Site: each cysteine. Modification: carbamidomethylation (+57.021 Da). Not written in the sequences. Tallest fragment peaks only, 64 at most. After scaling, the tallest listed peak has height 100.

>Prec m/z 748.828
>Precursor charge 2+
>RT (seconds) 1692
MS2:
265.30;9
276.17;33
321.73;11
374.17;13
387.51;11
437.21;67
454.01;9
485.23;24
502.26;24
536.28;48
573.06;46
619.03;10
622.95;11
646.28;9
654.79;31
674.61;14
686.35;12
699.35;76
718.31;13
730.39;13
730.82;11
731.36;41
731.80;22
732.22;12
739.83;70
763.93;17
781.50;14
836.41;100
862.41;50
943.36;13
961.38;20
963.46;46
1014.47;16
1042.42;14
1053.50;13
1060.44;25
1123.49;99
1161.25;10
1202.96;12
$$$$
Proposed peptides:
#1 TSGQCTYYVFDR [very high]
Theoretical neutral mass: 1495.6402 Da; Matched intensity: 51%; Bond coverage: 7 of 11; Cleavage: one end was not made by the enzyme; Order taken from the database: T1-S2, G3-Q4, F10-R12
Fragment ions: [(374.17, "b4"), (437.21, "y3"), (536.28, "y4"), (646.28, "y10-17(2+)"), (654.79, "y10(2+)"), (699.35, "y5"), (739.83, "p-18(2+)"), (862.41, "y6"), (943.36, "b8-18"), (963.46, "y7"), (1042.42, "b9-18"), (1060.44, "b9"), (1123.49, "y8")]

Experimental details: Source species: Staphylococcus aureus. Conditions of this sample: strain: USA300 JE2; material: cells; medium: tryptic soy agar with 100 mM MgCl2; time: 24 h growth; extract: streptavidin enrichment of probe-labelled proteins. Enzyme used for proteolysis: trypsin. Instrument: LTQ Orbitrap, CID.